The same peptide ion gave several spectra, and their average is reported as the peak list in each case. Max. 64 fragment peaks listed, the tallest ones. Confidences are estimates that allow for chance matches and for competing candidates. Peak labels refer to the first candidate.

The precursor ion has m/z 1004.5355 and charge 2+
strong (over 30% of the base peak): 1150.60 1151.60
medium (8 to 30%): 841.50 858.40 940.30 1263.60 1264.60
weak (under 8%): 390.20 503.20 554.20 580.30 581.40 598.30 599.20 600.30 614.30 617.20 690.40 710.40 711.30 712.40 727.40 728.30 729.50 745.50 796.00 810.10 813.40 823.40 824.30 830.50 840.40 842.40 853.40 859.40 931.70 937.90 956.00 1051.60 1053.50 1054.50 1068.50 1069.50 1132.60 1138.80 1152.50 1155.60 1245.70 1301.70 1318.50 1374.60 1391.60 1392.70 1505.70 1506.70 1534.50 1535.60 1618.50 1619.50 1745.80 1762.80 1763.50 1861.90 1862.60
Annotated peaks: y6 = 690.40, y7 +Y = 853.40, y8 +S = 940.30, y9 +L = 1053.50, y10 +P = 1150.60, y11 +L = 1263.60, y13 +NQ = 1505.70, y14++ +L = 810.10, b4 = 503.20, b7 +NQL = 858.40, b9 +PL = 1068.50, b10 +S = 1155.60, b11 +Y = 1318.50, b15 = 1762.80, b16 +V = 1861.90, y12-NH3 = 1374.60, b5-NH3 = 600.30, b6-H2O = 727.40, b6-NH3 = 728.30, b7-H2O = 840.40, b7-NH3 = 841.50, b9-NH3 = 1051.60, b15-NH3 = 1745.80, b7-NH3 13C = 842.40, b7 13C = 859.40, y9 13C = 1054.50, b9 13C = 1069.50, y10 13C = 1151.60, y11 13C = 1264.60
Peptide: FLELNQLPLSYTDEVVK
Confidence: very strong, 99%
Close rivals: none found
Matched intensity: 77%

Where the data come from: This sample is of Schizosaccharomyces pombe origin. Fragmentation = CID. The fragment scans are low resolution (about ±0.5 m/z).